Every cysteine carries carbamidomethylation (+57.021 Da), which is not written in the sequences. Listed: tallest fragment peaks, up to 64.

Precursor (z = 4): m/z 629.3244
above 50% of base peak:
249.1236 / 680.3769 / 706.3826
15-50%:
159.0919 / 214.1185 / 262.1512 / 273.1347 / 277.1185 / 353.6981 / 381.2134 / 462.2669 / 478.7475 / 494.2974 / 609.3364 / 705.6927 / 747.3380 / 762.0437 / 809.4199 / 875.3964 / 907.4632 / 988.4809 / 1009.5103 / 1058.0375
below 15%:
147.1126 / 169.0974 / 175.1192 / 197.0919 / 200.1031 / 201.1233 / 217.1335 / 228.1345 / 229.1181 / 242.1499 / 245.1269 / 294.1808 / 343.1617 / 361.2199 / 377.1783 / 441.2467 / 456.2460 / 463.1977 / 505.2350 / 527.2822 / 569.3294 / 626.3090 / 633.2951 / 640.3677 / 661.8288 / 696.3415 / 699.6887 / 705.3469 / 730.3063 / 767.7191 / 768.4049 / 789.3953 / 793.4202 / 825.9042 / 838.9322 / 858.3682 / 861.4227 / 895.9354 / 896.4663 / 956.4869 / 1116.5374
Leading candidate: VNWPGFHVLRGEEEASPFTVSR
P(correct): 0.90
Runners-up: none found
Modifications: none
Elemental formula: C114H168N32O33
Calculated mass: 2513.2452 Da
Precursor mass error: +9.3 ppm
Bonds covered: 14 of 21
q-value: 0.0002
Explained peaks: y1 (175.1192) | y2 (262.1512) | y3 (361.2199) | y4 (462.2669) | y5 (609.3364) | y6 (706.3826) | y6^2 (353.6981) | y7 (793.4202) | y14^2 (789.3953) | y15^2 (838.9322) | y16^2 (907.4632) | y18^2 (1009.5103) | y19^2 (1058.0375) | y19^3 (705.6927) | y20^3 (767.7191) | b2 (214.1185) | b14^2 (825.9042) | b15^2 (861.4227) | y2-17 (245.1269) | b2-17 (197.0919) | b16-18^2 (895.9354) | W immonium (159.0919)
Probable second peptide in the scan: IDVQLAQQLQNQQDSR (3+), giving b2 (229.1181) | y3 (377.1783) | b4 (456.2460) | y4 (505.2350) | b5 (569.3294) | y5 (633.2951) | b6 (640.3677) | y6 (747.3380) | y7 (875.3964) | y8 (988.4809) | y9 (1116.5374)

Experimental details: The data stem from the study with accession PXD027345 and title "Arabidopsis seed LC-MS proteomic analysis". Source organism: Arabidopsis thaliana. Sample conditions: strain: Columbia-0; material: germinating seeds; genotype: wild type; extract: total protein, chloroform/methanol precipitation, tryptic digest. Cleaved with trypsin. Instrument and fragmentation method: Q Exactive HF, HCD.